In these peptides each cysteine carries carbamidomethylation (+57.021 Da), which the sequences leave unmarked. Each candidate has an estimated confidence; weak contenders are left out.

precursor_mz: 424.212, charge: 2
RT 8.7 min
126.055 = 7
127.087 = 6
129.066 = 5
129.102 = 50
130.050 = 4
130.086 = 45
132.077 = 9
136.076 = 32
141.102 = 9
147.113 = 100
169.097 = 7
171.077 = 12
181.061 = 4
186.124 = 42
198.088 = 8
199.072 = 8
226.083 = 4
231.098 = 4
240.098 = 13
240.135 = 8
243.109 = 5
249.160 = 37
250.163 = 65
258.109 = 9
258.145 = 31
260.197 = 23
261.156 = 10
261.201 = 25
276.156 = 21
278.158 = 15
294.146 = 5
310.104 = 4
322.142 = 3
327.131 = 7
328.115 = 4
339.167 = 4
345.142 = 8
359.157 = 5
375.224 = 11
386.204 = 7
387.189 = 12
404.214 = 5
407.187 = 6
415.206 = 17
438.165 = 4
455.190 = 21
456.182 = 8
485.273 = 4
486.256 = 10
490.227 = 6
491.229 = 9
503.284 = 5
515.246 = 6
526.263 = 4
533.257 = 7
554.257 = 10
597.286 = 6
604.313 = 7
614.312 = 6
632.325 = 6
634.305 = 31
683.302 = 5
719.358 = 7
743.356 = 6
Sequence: QSEQVEK
Estimated confidence: high
Alternative assignments: none found
Modified residues: none | Molecular formula: C34H58N10O15 | Explained intensity: 43% | Backbone bonds with an ion: 6 of 6 | Organism: Homo sapiens | Precursor neutral mass: 846.409 Da
Peak annotations: [(129.102, "y1-H2O+"), (130.086, "y1-NH3+"), (147.113, "y1+"), (198.088, "b2-H2O+"), (199.072, "b2-NH3+"), (258.145, "y2-H2O+"), (276.156, "y2+"), (327.131, "b3-H2O+"), (328.115, "b3-NH3+"), (345.142, "b3+"), (375.224, "y3+"), (415.206, "parent-H2O++"), (455.190, "b4-H2O+"), (485.273, "y4-H2O+"), (486.256, "y4-NH3+"), (503.284, "y4+"), (554.257, "b5-H2O+"), (614.312, "y5-H2O+"), (632.325, "y5+"), (683.302, "b6-H2O+"), (719.358, "y6+")]

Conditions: Species sampled: Homo sapiens. Sample conditions: strain: HEK293T; material: cells; genotype: overexpression of Flag-tagged Amuc_2172; treatment: bait: Flag-Amuc_2172; extract: anti-Flag immunoprecipitation. Enzymatic digestion was performed using trypsin. Mass spectrometer Orbitrap Fusion Lumos, fragmentation HCD.